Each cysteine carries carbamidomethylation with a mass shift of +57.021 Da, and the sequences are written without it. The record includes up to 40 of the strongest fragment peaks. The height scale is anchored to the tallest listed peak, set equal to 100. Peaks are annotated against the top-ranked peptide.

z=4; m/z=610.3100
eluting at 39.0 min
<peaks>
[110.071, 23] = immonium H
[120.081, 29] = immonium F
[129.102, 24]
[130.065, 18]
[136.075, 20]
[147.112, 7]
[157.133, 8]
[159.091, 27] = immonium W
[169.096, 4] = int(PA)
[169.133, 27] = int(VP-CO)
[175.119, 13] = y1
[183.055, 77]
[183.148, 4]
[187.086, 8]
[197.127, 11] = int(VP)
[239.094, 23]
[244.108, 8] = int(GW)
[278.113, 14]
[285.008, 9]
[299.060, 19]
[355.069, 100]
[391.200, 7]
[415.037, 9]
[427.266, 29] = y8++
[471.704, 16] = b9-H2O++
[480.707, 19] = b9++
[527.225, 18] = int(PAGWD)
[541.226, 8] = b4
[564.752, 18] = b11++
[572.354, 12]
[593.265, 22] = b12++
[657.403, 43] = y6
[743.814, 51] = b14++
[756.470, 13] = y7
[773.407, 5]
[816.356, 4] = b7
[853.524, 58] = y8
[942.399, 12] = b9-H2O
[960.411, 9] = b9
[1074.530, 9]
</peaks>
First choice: RSCHAGFGSPAGWDVPVGALIQR
Est. probability: 90%
Not ruled out: none close
Modified residues: only the fixed ones | Elemental formula: C107H164N34O30S | Theoretical neutral mass: 2437.2073 Da | Explained intensity: 55% | Bond coverage: 10 of 22 | Source protein: Melanotransferrin (MELTF, P08582) | Taxon: Homo sapiens | Measured neutral mass: 2437.211 Da | Order not fixed by the main ion series: R1-H4, A5-F7, G8-S9, P10-A11, W13-D14, G18-Q22

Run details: Taxon: Homo sapiens. Experimental condition: material: urine; clinical group: healthy; extract: protein fraction (ultrafiltration retentate, digested); fraction: fraction 7-9; method: LC-MS/MS, Q Exactive. Peptides were fragmented with HCD.